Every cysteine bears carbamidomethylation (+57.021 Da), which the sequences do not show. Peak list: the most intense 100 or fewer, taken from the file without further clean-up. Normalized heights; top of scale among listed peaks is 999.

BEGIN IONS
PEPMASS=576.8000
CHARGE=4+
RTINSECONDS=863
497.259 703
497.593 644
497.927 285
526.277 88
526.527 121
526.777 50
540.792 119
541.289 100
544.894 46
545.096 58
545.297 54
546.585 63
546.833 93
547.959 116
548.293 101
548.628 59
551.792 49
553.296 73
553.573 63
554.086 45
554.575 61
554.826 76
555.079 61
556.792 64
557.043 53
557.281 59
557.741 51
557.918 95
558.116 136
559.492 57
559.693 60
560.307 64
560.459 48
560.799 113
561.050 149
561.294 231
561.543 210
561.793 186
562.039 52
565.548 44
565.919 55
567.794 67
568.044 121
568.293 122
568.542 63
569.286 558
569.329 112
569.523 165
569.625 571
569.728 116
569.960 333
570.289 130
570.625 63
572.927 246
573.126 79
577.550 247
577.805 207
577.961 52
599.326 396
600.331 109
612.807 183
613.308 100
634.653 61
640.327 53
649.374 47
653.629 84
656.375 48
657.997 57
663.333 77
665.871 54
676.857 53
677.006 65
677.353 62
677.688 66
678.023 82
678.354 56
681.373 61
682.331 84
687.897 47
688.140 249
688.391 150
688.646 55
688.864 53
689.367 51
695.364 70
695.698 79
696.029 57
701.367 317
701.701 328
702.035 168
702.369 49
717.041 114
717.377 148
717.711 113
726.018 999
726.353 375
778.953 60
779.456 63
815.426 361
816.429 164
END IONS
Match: not identified

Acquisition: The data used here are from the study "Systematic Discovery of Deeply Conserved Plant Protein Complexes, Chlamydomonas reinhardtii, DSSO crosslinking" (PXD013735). The sample under study is from Chlamydomonas reinhardtii. Experimental condition: run type: fraction series; strain: UTEX 90; material: whole-cell native extract; treatment: DSSO crosslinking (0.5 mM, 1 hour); extract: size exclusion chromatography fraction of native extract; fraction: SEC fraction 16. Enzyme: chymotrypsin. Setup: Orbitrap Fusion Lumos, CID.